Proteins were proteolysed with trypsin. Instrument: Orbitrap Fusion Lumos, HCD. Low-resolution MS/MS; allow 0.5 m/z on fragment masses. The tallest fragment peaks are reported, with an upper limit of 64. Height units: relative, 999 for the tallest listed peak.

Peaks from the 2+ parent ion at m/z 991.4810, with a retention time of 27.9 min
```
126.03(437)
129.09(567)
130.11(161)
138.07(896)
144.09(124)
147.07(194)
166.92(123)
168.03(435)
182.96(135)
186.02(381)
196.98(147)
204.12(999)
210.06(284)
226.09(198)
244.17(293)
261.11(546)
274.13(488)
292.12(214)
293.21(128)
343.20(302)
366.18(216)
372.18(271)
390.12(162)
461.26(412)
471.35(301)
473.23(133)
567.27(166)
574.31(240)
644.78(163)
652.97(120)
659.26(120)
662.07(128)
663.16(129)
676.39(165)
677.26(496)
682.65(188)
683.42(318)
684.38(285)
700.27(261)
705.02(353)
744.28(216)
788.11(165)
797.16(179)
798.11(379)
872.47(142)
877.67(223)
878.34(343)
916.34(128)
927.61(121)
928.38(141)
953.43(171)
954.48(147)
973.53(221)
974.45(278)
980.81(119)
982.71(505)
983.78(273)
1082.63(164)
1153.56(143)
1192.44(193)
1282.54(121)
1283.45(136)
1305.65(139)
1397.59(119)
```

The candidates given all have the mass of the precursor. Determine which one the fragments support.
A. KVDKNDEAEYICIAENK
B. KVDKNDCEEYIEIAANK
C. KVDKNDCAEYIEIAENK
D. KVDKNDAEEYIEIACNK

A.

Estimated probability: 0.99
Ions assigned: 129.09 (y1-H2O+), 261.11 (y2+), 982.71 (p-H2O++), 677.26 (y6+), 461.26 (y4+), 705.02 (b12++), 878.34 (y15++), 683.42 (b6-NH3+), 343.20 (b3+), 471.35 (b4+), 244.17 (y2-NH3+), 210.06 (b2-H2O+), 372.18 (y3-H2O+), 700.27 (b6+), 574.31 (y5+), 147.07 (y1+), 1192.44 (b10+), 953.43 (y8+), 567.27 (b5-H2O+), 1082.63 (y9+), 390.12 (y3+), 1153.56 (y10+), 872.47 (a8+), 1305.65 (b11+), 1282.54 (y11+), 927.61 (y16++), 659.26 (y6-H2O+), 1397.59 (y12+)